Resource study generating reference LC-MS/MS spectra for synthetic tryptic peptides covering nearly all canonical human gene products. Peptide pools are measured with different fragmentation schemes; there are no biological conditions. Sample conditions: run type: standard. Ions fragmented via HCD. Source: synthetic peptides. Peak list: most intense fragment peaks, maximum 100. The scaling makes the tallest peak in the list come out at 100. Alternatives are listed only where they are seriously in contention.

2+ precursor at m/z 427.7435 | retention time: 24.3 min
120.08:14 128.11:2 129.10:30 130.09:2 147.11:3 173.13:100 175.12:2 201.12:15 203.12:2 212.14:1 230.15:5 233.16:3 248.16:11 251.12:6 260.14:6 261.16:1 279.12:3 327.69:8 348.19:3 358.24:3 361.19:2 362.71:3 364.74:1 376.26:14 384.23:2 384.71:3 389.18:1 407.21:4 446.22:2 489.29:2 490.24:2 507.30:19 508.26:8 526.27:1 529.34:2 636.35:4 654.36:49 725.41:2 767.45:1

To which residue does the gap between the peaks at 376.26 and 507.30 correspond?
A gap of 131.04 fits methionine (M), residue mass 131.04.

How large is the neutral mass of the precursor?
By the relation M = (m/z − 1.00728) × 2, M is 853.472 Da.

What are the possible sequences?
1) SLFMKTK	0.99

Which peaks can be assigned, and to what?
{"imm F": 120.08, "y1-H2O": 129.10, "y1-NH3": 130.09, "y1": 147.11, "a2": 173.13, "b2": 201.12, "y2-H2O": 230.15, "y2": 248.16, "int FM-CO": 251.12, "int MK": 260.14, "int FM": 279.12, "y5²⁺": 327.69, "b3": 348.19, "y3-H2O": 358.24, "int MKT": 361.19, "y3": 376.26, "y6²⁺": 384.23, "int FMK": 407.21, "y4-H2O": 489.29, "y4": 507.30, "y5-H2O": 636.35, "y5": 654.36, "y6": 767.45}

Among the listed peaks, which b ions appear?
b2 and b3.

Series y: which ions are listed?
y1, y2, y3, y4, y5 and y6.

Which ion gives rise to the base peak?
The peak at m/z 173.13 is assigned to a2, which represents the first 2 residues (SL), charge 1+, minus CO.